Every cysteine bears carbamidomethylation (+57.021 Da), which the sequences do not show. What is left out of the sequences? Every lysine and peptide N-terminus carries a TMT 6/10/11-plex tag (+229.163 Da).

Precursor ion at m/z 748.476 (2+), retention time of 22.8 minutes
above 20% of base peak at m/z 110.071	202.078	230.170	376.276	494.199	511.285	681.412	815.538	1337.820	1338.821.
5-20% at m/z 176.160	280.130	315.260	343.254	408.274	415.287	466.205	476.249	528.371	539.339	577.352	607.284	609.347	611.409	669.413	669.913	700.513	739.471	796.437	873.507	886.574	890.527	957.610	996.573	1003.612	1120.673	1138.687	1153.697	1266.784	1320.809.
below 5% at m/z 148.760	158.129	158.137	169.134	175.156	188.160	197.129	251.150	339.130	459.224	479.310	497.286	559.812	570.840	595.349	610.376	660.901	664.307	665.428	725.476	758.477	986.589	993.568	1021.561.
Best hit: IKDAAYK
Estimated probability: 99%
Monoisotopic mass: 1494.9378 Da; Cleavages seen: 6 of 6; Observed mass: 1494.937 Da; Residues the ladder does not order: none
Peak labels: 376.276 y1; 539.339 y2; 610.376 y3; 681.412 y4; 796.437 y5; 1153.697 y6; 577.352 y6^2; 343.254 b1; 700.513 b2; 815.538 b3; 886.574 b4; 957.610 b5; 479.310 b5^2; 1120.673 b6; 315.260 a1; 739.471 p-H2O^2; 230.170 cleaved tag

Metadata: Sampled organism(s): Chryseobacterium sp. P567. Sample details: strain: WX1; material: cells; time: 24 h; medium: doxycycline degradation medium. Peptides were generated by digestion with trypsin. The mass spectrometer used was Orbitrap Exploris 480, with HCD as the fragmentation method.